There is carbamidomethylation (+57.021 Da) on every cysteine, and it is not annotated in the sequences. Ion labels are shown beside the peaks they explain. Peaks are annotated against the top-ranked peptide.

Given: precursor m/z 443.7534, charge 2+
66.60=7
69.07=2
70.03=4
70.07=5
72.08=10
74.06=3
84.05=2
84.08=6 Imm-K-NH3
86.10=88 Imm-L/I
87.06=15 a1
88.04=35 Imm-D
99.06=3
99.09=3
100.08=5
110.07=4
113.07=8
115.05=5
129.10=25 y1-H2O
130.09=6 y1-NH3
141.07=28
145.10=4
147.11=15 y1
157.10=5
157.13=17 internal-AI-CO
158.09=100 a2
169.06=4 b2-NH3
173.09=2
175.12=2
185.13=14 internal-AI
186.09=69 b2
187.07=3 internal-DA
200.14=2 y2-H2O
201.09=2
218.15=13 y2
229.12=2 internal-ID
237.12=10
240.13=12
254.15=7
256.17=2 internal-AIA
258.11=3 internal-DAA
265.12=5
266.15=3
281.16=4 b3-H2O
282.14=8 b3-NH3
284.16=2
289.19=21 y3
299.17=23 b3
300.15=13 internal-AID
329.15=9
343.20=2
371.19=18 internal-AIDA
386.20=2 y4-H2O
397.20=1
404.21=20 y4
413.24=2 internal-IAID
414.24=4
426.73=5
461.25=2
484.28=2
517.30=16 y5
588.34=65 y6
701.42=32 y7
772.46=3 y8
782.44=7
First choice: NAIAIDAAK
Confidence: 99%
Modifications: none | Molecular formula: C38H67N11O13 | Precursor error: +0.3 ppm | From protein: Type I secretion outer membrane protein, TolC family (Pden_2727, A1B5L7)

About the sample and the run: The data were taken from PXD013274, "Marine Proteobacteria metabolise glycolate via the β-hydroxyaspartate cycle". Sample origin: Paracoccus denitrificans PD1222. Conditions of this sample: strain: PD1222; material: cells; time: mid-exponential phase; extract: SDS lysate, tryptic peptides (SP3). Digestion enzyme: trypsin. These spectra were measured on Q Exactive.